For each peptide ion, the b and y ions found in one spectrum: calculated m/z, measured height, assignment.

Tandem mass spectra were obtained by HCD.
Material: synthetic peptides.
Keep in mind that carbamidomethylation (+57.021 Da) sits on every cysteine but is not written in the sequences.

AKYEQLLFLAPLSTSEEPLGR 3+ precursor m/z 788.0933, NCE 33
175.1190; 52 <y1+>
200.1394; 27 <b2+>
232.1404; 7 <y2+>
442.2773; 52 <y4+>
492.2453; 7 <b4+>
571.3198; 23 <y5+>
593.3091; 25 <y11++>
620.3038; 8 <b5+>
628.8277; 6 <y12++>
700.3624; 20 <y6+>
733.3879; 16 <b6+>
787.3945; 39 <y7+>
846.4720; 25 <b7+>
888.4421; 44 <y8+>
975.4742; 100 <y9+>
993.5404; 35 <b8+>
1088.5582; 26 <y10+>
1106.6245; 16 <b9+>
1177.6616; 29 <b10+>
1185.6110; 79 <y11+>
1256.6481; 10 <y12+>

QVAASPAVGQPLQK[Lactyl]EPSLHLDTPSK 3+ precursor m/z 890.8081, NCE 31
147.1128; 70 <y1+>
228.1343; 67 <b2+>
234.1448; 17 <y2+>
299.1714; 28 <b3+>
331.1976; 26 <y3+>
370.2085; 18 <b4+>
399.2112; 24 <y7++>
432.2453; 29 <y4+>
457.2405; 20 <b5+>
547.7957; 21 <y10++>
554.2933; 3 <b6+>
612.3170; 16 <y11++>
625.3304; 4 <b7+>
712.3750; 22 <y12++>
724.3988; 5 <b8+>
776.4043; 20 <y13++>
797.4152; 41 <y7+>
832.9464; 18 <y14++>
881.4727; 51 <y15++>
974.0128; 41 <y17++>
997.5313; 11 <y9+>
1062.5760; 14 <b20++>
1094.5841; 100 <y10+>
1107.5919; 37 <y20++>
1151.1079; 14 <y21++>
1222.1450; 6 <y23++>
1223.6266; 4 <y11+>
1423.7427; 12 <y12+>
1551.8013; 9 <y13+>
1761.9381; 37 <y15+>

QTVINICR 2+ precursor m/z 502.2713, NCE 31
175.1190; 76 <y1+>
230.1135; 26 <b2+>
329.1819; 10 <b3+>
335.1496; 29 <y2+>
338.1840; 9 <y5++>
438.2420; 6 <y7++>
448.2337; 25 <y3+>
556.3090; 1 <b5+>
562.2766; 96 <y4+>
669.3930; 1 <b6+>
675.3607; 100 <y5+>
774.4291; 58 <y6+>
875.4767; 18 <y7+>

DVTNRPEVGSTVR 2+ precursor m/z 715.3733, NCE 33
175.1190; 77 <y1+>
215.1026; 9 <b2+>
316.1503; 11 <b3+>
422.7298; 7 <y8++>
519.2885; 8 <y5+>
586.2944; 22 <b5+>
618.3569; 19 <y6+>
657.8599; 100 <y12++>
812.3897; 16 <b7+>
844.4523; 74 <y8+>
1055.5116; 6 <b10+>
1156.5593; 12 <b11+>
1255.6277; 15 <b12+>

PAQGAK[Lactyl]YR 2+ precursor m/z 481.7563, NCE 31
169.0972; 83 <b2+>
175.1190; 24 <y1+>
297.1557; 34 <b3+>
305.1714; 3 <y4++>
313.1689; 2 <b6++>
333.6821; 2 <y5++>
338.1823; 23 <y2+>
354.1772; 6 <b4+>
397.7114; 8 <y6++>
425.2143; 4 <b5+>
433.2299; 3 <y7++>
538.2984; 11 <y3+>
609.3355; 14 <y4+>
625.3304; 2 <b6+>
666.3569; 100 <y5+>
788.3937; 1 <b7+>
794.4155; 98 <y6+>
865.4526; 89 <y7+>

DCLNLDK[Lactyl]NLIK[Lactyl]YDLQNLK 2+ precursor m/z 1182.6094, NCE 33
147.1128; 14 <y1+>
260.1969; 10 <y2+>
374.2398; 39 <y3+>
502.2984; 22 <y4+>
615.3824; 37 <y5+>
730.4094; 43 <y6+>
893.4727; 72 <y7+>
1093.5887; 100 <y8+>
1206.6729; 45 <y9+>
1319.7570; 28 <y10+>
1433.7998; 29 <y11+>
1633.9159; 14 <y12+>
1748.9429; 17 <y13+>
1862.0270; 6 <y14+>

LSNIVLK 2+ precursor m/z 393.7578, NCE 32
147.1128; 17 <y1+>
201.1234; 14 <b2+>
260.1969; 18 <y2+>
315.1663; 29 <b3+>
359.2653; 13 <y3+>
428.2504; 6 <b4+>
472.3493; 6 <y4+>
527.3188; 5 <b5+>
586.3923; 23 <y5+>
640.4028; 1 <b6+>
673.4243; 100 <y6+>

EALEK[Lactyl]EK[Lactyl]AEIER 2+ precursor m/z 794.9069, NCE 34
175.1190; 29 <y1+>
201.0870; 1 <b2+>
304.1616; 16 <y2+>
314.1711; 1 <b3+>
417.2456; 27 <y3+>
546.2882; 27 <y4+>
617.3253; 64 <y5+>
643.3297; 1 <b5+>
817.4414; 64 <y6+>
946.4840; 1 <y7+>
1146.6001; 100 <y8+>